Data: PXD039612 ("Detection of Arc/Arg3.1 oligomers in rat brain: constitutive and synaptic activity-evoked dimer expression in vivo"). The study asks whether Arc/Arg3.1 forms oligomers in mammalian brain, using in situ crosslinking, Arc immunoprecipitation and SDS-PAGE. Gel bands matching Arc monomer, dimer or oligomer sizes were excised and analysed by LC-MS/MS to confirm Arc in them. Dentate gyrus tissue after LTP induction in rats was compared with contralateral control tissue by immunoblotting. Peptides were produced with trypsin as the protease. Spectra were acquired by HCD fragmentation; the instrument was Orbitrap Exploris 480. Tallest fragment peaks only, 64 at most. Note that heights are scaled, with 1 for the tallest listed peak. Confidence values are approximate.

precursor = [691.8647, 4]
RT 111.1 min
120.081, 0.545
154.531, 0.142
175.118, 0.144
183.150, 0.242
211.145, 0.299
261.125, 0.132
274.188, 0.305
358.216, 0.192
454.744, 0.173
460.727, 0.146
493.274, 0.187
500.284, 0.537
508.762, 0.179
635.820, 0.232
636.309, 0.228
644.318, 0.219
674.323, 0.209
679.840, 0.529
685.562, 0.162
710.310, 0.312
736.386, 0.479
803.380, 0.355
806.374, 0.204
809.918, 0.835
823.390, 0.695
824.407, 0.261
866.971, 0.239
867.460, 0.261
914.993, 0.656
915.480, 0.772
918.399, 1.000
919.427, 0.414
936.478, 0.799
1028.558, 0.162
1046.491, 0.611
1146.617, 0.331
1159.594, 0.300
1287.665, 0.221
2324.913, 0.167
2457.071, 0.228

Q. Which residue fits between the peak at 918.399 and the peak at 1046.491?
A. Spacing 128.092 -> lysine (K), residue mass 128.095.

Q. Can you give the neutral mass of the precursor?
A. With 1.00728 as the proton mass, (m/z − 1.00728) × 4 = 2763.430 Da.

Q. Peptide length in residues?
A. It has 23 residues.

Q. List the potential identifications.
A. DNTIEHLLPLFLAQLKDEC[Propionamide]PEVR [0.90]

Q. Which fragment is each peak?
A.
y1	175.118
y2	274.188
y4	500.284
y5	674.323
y6	803.380
y7	918.399
y8	1046.491
y9	1159.594
y10²⁺	644.318
y11²⁺	679.840
y12²⁺	736.386
y13²⁺	809.918
y15²⁺	914.993
b6	710.310
b7	823.390
b8	936.478
b10	1146.617
b7-NH3	806.374
b9-NH3²⁺	508.762
internal-LP-CO	183.150
internal-LP	211.145
internal-PLF	358.216
internal-IEHL	493.274
immonium F	120.081

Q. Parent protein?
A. Protein phosphatase 2 scaffold subunit A alpha (Ppp2r1a, A0ABK0M661), residues 359 to 381.

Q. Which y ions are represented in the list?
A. y1, y2, y4, y5, y6, y7, y8, y9, y10, y11, y12, y13 and y15.